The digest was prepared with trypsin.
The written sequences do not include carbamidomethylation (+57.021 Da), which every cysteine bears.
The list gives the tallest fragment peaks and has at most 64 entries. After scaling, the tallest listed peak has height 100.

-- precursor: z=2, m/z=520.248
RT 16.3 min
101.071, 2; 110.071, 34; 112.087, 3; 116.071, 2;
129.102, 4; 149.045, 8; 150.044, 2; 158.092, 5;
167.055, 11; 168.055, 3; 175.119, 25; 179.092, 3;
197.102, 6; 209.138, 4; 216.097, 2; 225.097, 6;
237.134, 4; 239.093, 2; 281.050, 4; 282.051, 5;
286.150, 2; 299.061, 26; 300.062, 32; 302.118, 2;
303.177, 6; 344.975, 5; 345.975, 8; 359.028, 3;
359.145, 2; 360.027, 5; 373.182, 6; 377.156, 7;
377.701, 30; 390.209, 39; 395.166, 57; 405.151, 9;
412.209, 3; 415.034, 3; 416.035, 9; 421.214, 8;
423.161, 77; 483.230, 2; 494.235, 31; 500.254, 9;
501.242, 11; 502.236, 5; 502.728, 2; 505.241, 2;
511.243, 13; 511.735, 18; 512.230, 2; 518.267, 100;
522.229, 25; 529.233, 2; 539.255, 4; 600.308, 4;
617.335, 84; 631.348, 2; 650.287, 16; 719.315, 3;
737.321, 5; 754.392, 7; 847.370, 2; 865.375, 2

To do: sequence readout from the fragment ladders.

For precursor m/z 520.248 and charge 2+: neutral mass 1038.481 Da.

From the C-terminus, the y series, with water plus one proton (19.018) as its origin:
y1 175.119: +156.101 = R
y2 303.177: +128.058 = Q
y3 390.209: +87.032 = S
y4 518.267: +128.058 = Q
y5 617.335: +99.068 = V
y6 754.392: +137.057 = H
The gap from the last y ion to the whole peptide (MH+) is 285.10, which corresponds to a gap (residues unknown)

b ions read from the N-terminal end; the starting point is a proton (1.007):
b(n) 423.161: +422.154 = a gap (residues unknown)
b(n) 522.229: +99.068 = V
b(n) 650.287: +128.058 = Q
b(n) 737.321: +87.034 = S
b(n) 865.375: +128.054 = Q
Interval from the last b ion to the full peptide (MH+ less H2O): 156.10 = R

That gives [gap 285.10]HVQSQR; these steps do not settle the rest.

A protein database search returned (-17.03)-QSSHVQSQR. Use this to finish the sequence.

- (-17.03)-QSS: calculated 285.096, observed 285.10
Peptide mass: 1038.484 Da (calculated).

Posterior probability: 99%
Explained peaks: y1+ at 175.119, y2+ at 303.177, y3+ at 390.209, y4+ at 518.267, y5+ at 617.335, y6+ at 754.392, y6++ at 377.701, y7++ at 421.214, b4+ at 423.161, b5+ at 522.229, b6+ at 650.287, b7+ at 737.321, b8+ at 865.375, y1-NH3+ at 158.092, y2-NH3+ at 286.150, y3-NH3+ at 373.182, y4-H2O+ at 500.254, y4-NH3+ at 501.242, y5-NH3+ at 600.308, y7-H2O++ at 412.209, b4-H2O+ at 405.151, b7-H2O+ at 719.315, b8-H2O+ at 847.370, a4+ at 395.166, a5+ at 494.235, prec-H2O++ at 511.243, prec-NH3++ at 511.735, int SH-CO at 197.102, int HV-CO at 209.138, int QS at 216.097, int SH at 225.097, int HV at 237.134, imm(Q) at 101.071, imm(H) at 110.071, imm(R-NH3) at 112.087